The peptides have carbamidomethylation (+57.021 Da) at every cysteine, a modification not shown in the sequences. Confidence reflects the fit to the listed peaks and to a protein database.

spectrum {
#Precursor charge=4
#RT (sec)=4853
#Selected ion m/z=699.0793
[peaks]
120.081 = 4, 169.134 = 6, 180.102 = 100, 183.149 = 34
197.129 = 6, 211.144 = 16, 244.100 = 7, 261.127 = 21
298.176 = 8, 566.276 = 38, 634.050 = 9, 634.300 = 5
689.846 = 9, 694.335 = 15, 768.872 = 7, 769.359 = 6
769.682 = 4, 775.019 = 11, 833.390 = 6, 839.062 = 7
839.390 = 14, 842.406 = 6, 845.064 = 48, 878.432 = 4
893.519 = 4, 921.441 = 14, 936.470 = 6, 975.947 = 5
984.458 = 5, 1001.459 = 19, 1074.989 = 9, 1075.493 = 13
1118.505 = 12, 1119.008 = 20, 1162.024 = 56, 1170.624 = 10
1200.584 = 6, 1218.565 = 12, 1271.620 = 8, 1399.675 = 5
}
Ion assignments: 120.081 [immonium F]; 183.149 [int. PL-CO]; 197.129 [b2-CH4SO+]; 211.144 [int. PL]; 261.127 [b2+]; 298.176 [int. PLS]; 566.276 [y4+]; 634.050 [y21++++]; 634.300 [y21++++ iso1]; 694.335 [y5+]; 768.872 [y12++]; 775.019 [y19+++]; 842.406 [y13++]; 845.064 [y21+++]; 921.441 [y15++]; 936.470 [y7+]; 1001.459 [y16++]; 1074.989 [y17++]; 1075.493 [y17++ iso1]; 1118.505 [y18++]; 1119.008 [y18++ iso1]; 1162.024 [y19++]; 1200.584 [y9+]; 1218.565 [y20++]; 1271.620 [y10+]; 1399.675 [y11+]
Peptide matches:
* LM(ox)PLSSFCSAFHQATYNKQPMYR: very high, 99%
PTMs: oxidation on M2
Formula: C124H185N33O35S3
Monoisotopic mass: 2792.2873 Da
Explained intensity: 68%
Source protein: DNA (cytosine-5)-methyltransferase 3A (DNMT3A, Q9Y6K1)
Location: 344-366
Measured neutral mass: 2792.288 Da

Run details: Organism: Homo sapiens. Proteolysis was carried out with trypsin. Instrument | Orbitrap Fusion Lumos.